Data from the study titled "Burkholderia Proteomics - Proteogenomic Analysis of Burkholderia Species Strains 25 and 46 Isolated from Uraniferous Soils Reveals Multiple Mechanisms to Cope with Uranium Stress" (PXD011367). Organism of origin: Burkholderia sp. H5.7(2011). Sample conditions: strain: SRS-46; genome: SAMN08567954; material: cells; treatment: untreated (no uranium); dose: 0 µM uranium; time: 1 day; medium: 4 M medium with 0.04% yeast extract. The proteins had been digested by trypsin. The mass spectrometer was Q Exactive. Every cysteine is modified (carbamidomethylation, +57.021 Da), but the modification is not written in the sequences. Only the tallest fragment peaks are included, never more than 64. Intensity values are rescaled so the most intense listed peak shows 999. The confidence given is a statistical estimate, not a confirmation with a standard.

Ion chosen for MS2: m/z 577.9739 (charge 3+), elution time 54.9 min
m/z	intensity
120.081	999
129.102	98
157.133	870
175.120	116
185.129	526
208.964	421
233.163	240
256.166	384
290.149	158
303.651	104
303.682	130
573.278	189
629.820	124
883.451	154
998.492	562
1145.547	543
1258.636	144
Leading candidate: ALAAFLFDSEEHLIR
ID confidence: 0.99
Modifications: none; Monoisotopic mass: 1730.8992 Da; From protein: Chaperone protein ClpB (clpB, A0A103RJV6); Precursor neutral mass: 1730.900 Da; Residues the ladder does not order: A1-L2, A4-F5, S9-I14
Peak assignments: imm(F) 120.081, a2+ 157.133, y1+ 175.120, b2+ 185.129, b3+ 256.166, int AAF 290.149, y9++ 573.278, y10++ 629.820, y7+ 883.451, y8+ 998.492, y9+ 1145.547, y10+ 1258.636